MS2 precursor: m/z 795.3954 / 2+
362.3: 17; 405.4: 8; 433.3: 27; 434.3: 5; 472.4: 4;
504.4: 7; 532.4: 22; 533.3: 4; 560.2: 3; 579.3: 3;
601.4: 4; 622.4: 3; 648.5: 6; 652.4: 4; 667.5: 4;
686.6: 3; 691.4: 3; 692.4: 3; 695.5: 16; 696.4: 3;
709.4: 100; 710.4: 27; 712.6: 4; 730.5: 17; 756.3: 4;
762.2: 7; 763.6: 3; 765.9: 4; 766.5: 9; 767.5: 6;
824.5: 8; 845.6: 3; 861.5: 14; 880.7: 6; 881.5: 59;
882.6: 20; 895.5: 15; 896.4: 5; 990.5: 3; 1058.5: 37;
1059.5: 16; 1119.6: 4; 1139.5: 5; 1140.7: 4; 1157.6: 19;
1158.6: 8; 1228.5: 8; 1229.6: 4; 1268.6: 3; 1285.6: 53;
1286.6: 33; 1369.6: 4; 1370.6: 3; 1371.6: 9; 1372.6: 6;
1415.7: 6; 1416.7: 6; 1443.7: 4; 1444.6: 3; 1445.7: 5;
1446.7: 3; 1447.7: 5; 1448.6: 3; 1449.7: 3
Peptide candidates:
1) [+304.2054]-GAVYADSGNFER - 99%
Precursor error: -1.6 ppm | Explained intensity: 65% | Cleavages seen: 8 of 11 | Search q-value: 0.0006 | Protein match: Protein fem-1 homolog A (Fem1a, Q4V890) | Position in protein: 382-393 | Precursor neutral mass: 1588.776 Da
Fragment ions: {"y5": 622.4, "y6": 709.4, "y7": 824.5, "y8": 895.5, "y9": 1058.5, "y10": 1157.6, "y10++": 579.3, "y11": 1228.5, "b1": 362.3, "b2": 433.3, "b3": 532.4, "b4": 695.5, "b5": 766.5, "b6": 881.5, "b11": 1415.7, "y6-H2O": 691.4, "b10-H2O": 1268.6, "a2": 405.4, "a3": 504.4, "a4": 667.5, "b3 M+1": 533.3, "b4 M+1": 696.4, "y6 M+1": 710.4, "b6 M+1": 882.6, "y8 M+1": 896.4, "y9 M+1": 1059.5, "y10 M+1": 1158.6, "y11 M+1": 1229.6, "b11 M+1": 1416.7}

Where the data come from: The sample material stems from Rattus rattus. Sample conditions: material: INS-1E insulinoma cells; strain: INS-1E. Digested with trypsin. Instrument: LTQ Orbitrap Velos, CID. Fragment tolerance: 0.5 m/z.